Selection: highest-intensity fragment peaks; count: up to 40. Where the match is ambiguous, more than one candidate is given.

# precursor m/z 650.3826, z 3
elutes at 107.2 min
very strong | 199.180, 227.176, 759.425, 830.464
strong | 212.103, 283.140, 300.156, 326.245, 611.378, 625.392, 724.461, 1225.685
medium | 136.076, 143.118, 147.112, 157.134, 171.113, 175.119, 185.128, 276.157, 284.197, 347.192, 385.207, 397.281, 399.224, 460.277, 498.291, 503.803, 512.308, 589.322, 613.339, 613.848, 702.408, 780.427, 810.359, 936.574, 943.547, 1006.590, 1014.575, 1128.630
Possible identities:
  LIVALDVPNALAGLELAEK | almost certain, 99%
Modifications: none | Elemental formula: C89H153N21O27 | Theoretical neutral mass: 1948.1245 Da | Backbone bonds with an ion: 16 of 18 | Observed mass: 1948.126 Da
Fragment ions:
143.118,internal-VA-CO
147.112,y1
157.134,internal-AL-CO
171.113,internal-VA
185.128,internal-AL
199.180,a2
212.103,internal-PN
227.176,b2
276.157,y2
283.140,internal-PNA
284.197,internal-IVA
300.156,internal-ALD
326.245,b3
347.192,y3
397.281,b4
399.224,internal-VALD
460.277,y4
589.322,y5
613.339,y12++
625.392,b6
702.408,y6
724.461,b7
759.425,y7
830.464,y8
943.547,y9
1006.590,b10
1014.575,y10
1128.630,y11
1225.685,y12

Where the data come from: Species sampled: Paracoccus denitrificans SD1. The sample: material: cells. Protein cleavage by trypsin. Spectra from Orbitrap Exploris 480, fragmentation method HCD.